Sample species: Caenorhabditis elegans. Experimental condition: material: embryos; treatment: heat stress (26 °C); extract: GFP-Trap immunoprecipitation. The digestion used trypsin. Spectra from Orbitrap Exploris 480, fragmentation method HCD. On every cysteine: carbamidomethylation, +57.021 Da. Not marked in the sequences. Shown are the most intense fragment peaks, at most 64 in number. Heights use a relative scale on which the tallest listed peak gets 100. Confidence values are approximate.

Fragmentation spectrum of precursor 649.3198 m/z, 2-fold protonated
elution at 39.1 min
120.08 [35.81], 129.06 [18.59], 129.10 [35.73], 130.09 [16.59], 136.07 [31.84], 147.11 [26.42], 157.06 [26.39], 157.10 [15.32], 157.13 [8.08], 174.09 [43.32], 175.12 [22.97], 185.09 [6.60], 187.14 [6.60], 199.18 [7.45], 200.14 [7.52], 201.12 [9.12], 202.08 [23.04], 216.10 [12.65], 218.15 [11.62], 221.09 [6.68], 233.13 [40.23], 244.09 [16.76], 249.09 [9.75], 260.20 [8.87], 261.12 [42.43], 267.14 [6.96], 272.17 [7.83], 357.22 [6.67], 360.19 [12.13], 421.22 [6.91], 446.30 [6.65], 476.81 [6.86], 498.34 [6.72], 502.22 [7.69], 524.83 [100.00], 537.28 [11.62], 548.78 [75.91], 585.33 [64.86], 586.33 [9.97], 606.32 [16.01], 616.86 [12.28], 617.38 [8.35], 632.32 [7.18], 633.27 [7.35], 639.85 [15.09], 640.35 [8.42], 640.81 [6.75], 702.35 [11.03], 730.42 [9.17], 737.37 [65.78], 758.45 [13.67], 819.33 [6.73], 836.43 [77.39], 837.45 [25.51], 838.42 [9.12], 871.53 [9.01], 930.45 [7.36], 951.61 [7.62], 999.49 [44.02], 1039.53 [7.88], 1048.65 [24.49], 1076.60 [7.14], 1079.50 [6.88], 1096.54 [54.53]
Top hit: NSPYVMCSVLK
ID confidence: near certain
Calculated mass: 1296.6206 Da; Precursor mass error: +3.4 ppm; Matched intensity: 42%; Cleavages seen: 8 of 10; Precursor neutral mass: 1296.625 Da; Residues the ladder does not order: N1-S2, S8-V9
Fragment ions:
129.10,y1-H2O
130.09,y1-NH3
136.07,immonium Y
147.11,y1
174.09,a2
202.08,b2
260.20,y2
360.19,PYV internal
446.30,y4
548.78,y9^2+
606.32,y5
737.37,y6
836.43,y7
999.49,y8
1096.54,y9